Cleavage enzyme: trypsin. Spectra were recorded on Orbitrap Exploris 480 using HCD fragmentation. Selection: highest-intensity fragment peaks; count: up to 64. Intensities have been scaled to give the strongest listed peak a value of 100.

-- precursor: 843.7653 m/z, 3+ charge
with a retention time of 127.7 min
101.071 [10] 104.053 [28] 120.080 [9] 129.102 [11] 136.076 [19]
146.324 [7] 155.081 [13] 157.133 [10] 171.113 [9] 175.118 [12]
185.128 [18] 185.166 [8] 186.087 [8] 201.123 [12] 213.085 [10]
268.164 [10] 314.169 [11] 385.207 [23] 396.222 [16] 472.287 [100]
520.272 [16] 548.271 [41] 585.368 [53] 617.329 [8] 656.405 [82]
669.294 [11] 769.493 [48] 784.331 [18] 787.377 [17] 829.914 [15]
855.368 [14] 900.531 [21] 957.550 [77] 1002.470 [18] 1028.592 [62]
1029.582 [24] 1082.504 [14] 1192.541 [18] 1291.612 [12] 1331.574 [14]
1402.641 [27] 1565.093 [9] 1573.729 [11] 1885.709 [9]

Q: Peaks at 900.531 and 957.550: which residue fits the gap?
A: A residue mass of 57.021, that of glycine (G), matches the observed gap of 57.019.

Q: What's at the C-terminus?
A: It is arginine (R).

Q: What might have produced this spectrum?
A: LAEAYPDLEVDDAVAGMLAIPISR - very strong

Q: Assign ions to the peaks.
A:
- 104.05: imm(M)
- 136.08: imm(Y)
- 157.13: a2
- 171.11: int. AV
- 175.12: y1
- 185.13: b2
- 201.12: int. IS
- 213.09: int. PD
- 314.17: b3
- 385.21: b4
- 472.29: y4
- 520.27: a5
- 548.27: b5
- 585.37: y5
- 656.41: y6
- 769.49: y7
- 900.53: y8
- 957.55: y9
- 1002.47: b9
- 1028.59: y10
- 1331.57: b12
- 1402.64: b13

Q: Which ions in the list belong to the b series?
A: b2, b3, b4, b5, b9, b12 and b13.